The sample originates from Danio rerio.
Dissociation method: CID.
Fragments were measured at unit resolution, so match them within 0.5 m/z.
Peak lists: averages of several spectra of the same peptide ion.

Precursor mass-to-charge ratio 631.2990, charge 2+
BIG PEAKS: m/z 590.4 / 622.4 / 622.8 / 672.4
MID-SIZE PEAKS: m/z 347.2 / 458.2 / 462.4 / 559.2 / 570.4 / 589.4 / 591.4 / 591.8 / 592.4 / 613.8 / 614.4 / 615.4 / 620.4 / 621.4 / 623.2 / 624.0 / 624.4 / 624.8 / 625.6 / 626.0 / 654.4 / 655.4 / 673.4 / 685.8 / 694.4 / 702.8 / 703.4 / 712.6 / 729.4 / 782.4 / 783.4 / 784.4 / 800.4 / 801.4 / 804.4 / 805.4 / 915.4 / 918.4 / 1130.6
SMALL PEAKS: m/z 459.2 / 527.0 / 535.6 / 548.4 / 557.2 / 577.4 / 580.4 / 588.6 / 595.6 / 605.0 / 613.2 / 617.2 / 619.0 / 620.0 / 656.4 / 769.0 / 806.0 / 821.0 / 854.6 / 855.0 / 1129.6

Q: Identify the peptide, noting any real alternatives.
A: DDLNTLGADSQL
Posterior probability: 99%

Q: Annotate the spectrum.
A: {"347.2": "y3", "458.2": "b4", "559.2": "b5", "590.4": "y6", "591.4": "y6 isotope", "622.4": "precursor-H2O 2+", "654.4": "b6-H2O", "655.4": "b6-H2O isotope", "672.4": "b6", "673.4": "b6 isotope", "703.4": "y7", "729.4": "b7", "782.4": "b8-H2O", "783.4": "b8-NH3", "800.4": "b8", "804.4": "y8", "805.4": "y8 isotope", "915.4": "b9", "918.4": "y9", "1129.6": "y11-NH3", "1130.6": "b11"}